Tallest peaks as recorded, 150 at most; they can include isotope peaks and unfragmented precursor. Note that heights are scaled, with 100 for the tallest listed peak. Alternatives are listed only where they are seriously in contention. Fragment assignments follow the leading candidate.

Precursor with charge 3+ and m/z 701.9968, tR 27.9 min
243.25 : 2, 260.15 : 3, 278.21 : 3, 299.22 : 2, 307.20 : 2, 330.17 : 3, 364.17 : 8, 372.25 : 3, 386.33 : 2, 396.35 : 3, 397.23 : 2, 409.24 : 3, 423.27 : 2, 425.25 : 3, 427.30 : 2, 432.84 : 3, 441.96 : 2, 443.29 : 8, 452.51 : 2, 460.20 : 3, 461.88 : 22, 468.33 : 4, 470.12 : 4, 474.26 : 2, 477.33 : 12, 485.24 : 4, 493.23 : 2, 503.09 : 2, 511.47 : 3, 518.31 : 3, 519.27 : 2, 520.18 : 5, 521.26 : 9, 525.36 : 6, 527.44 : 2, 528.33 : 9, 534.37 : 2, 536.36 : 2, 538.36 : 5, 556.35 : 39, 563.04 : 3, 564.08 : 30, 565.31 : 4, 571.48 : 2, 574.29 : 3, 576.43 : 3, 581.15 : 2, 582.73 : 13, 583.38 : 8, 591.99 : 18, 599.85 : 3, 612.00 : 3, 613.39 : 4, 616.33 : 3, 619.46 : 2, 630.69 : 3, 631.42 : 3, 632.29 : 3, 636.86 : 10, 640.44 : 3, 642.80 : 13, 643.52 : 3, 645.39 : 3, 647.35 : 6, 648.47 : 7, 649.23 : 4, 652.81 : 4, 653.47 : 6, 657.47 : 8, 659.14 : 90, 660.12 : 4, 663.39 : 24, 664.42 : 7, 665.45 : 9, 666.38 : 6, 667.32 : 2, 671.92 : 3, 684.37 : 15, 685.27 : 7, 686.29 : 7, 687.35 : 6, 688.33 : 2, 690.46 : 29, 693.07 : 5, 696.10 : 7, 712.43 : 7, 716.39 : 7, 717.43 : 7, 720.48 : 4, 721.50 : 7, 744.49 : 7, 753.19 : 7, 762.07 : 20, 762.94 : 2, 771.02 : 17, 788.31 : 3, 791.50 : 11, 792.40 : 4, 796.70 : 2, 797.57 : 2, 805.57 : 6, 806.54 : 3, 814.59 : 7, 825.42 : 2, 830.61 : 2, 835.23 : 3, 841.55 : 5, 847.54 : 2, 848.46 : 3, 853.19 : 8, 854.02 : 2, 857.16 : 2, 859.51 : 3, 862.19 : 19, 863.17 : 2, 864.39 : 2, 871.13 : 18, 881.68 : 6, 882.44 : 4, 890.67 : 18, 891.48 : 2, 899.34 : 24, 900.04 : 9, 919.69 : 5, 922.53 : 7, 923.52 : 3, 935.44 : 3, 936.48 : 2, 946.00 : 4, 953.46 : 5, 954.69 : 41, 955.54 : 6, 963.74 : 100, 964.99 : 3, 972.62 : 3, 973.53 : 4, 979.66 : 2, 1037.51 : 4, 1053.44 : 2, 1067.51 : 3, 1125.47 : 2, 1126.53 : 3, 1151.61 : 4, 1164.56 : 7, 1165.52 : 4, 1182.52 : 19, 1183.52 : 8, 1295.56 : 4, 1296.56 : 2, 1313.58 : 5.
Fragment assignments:
y2 +KC[Carbamidomethyl]	307.20
y3 +G	364.17
y4 +L	477.33
y6 +VS	663.39
y7 +K	791.50
y8 +M	922.53
y8²⁺	461.88
y9 +D	1037.51
y10 +N	1151.61
y17³⁺	659.14
b3 +EHR	423.27
b4 +L	536.36
b5 +E	665.45
b6 +C[Carbamidomethyl]	825.42
b8 +GA	953.46
b9 +N	1067.51
b10 +D	1182.52
b10²⁺	591.99
b11 +M	1313.58
b13²⁺ +KV	771.02
b15²⁺ +SL	871.13
b16²⁺ +G	899.34
b17²⁺ +K	963.74
b17³⁺	642.80
y6-H2O	645.39
b5-H2O	647.35
b8-H2O	935.44
b10-H2O²⁺	582.73
b13-H2O²⁺	762.07
b15-H2O²⁺	862.19
b16-H2O²⁺	890.67
b17-H2O²⁺	954.69
y6+i	664.42
y7+i	792.40
y8+i	923.52
b10+i	1183.52
Proposed sequence: EHRLEC[Carbamidomethyl]GANDMKVSLGKC[Carbamidomethyl] - 99%
Calculated mass: 2102.9660 Da
Matched intensity: 51%
Bonds covered: 15 of 17
Source protein: Uromodulin (UMOD, P07911)
Residues the ladder does not order: H2-R3, G7-A8

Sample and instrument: The specimen is from Homo sapiens. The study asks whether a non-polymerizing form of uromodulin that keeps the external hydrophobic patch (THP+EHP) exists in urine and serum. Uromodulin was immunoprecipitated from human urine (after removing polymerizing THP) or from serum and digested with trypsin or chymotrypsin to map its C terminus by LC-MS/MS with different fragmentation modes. Conditions of this sample: method: Orbitrap Fusion Lumos, chymotrypsin digest, CID. The proteins had been digested by chymotrypsin. Fragment ions were generated by CID. Fragment m/z values are accurate only to about 0.5.